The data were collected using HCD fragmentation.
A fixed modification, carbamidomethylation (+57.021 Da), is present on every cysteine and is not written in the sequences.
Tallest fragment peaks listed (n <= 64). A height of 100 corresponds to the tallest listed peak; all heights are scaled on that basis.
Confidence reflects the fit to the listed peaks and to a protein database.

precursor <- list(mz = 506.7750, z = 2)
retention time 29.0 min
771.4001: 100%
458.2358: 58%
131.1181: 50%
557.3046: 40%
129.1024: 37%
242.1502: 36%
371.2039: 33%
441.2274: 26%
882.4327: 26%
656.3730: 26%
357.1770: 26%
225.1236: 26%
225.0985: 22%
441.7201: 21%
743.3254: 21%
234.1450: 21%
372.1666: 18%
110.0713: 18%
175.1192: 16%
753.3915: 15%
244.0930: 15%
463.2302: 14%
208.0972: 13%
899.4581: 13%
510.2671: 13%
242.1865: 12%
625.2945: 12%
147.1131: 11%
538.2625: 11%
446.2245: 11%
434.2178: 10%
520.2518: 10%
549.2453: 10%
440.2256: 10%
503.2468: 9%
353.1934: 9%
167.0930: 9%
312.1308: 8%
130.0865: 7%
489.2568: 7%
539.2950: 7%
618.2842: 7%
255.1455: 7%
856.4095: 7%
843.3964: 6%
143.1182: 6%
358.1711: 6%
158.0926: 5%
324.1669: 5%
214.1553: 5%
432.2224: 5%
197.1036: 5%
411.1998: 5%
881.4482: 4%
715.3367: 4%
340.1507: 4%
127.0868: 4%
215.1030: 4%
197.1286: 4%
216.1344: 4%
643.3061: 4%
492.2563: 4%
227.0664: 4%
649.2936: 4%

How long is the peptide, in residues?
Peptide length = 9 residues.

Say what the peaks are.
771.4001 y7, 458.2358 y4, 557.3046 y5, 129.1024 y1-H2O, 242.1502 b2, 371.2039 y3, 441.2274 y8-H2O++, 882.4327 y8-NH3, 656.3730 y6, 357.1770 b3, 225.1236 b2-NH3, 225.0985 int. SH, 441.7201 y8-NH3++, 234.1450 y2, 110.0713 immonium H, 753.3915 y7-H2O, 244.0930 int. QD, 899.4581 y8, 147.1131 y1, 440.2256 y4-H2O, 353.1934 y3-H2O, 312.1308 int. SHS, 130.0865 y1-NH3, 539.2950 y5-H2O, 324.1669 int. VSH, 214.1553 a2, 197.1036 int. SH-CO, 411.1998 int. VSHS, 881.4482 y8-H2O, 340.1507 b3-NH3, 215.1030 int. DV, 216.1344 y2-H2O

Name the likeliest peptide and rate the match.
LQDVVSHSK, probability 99%

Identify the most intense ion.
For m/z 771.4001, the assignment is y7: the last 7 residues (DVVSHSK), charge 1+.